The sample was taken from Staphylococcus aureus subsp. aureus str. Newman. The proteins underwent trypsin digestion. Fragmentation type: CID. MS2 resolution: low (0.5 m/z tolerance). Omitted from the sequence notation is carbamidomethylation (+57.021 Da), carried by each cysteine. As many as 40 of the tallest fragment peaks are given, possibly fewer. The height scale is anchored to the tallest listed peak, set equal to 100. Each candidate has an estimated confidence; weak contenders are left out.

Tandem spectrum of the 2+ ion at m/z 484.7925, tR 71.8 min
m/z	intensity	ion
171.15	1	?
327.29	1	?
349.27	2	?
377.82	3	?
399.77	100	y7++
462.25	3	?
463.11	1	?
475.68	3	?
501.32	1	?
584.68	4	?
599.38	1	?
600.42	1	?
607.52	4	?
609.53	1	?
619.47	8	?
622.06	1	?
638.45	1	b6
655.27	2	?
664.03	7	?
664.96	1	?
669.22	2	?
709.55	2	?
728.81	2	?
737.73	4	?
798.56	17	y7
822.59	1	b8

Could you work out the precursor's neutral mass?
Result 967.570 Da; calc: (m/z − 1.00728) × 2.

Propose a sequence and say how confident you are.
GIPQELALK, 98%